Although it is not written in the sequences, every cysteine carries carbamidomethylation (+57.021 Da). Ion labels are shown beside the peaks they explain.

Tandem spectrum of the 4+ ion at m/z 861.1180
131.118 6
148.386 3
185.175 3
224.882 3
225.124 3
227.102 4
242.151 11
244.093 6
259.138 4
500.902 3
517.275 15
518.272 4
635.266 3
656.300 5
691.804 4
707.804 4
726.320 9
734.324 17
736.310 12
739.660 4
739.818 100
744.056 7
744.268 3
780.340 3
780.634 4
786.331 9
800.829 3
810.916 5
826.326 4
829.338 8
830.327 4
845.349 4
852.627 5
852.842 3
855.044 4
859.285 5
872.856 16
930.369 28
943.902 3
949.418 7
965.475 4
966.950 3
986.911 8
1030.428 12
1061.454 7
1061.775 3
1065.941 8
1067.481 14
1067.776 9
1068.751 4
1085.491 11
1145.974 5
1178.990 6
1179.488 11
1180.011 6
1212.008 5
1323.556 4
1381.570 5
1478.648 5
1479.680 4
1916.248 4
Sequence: no reliable match

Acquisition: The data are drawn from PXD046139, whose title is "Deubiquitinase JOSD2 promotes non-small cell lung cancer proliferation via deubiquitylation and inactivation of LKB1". Organism: Homo sapiens. Recorded for this sample: material: cell lysate affinity pull-down. Proteolysis was carried out with trypsin. Setup: Q Exactive Plus, HCD.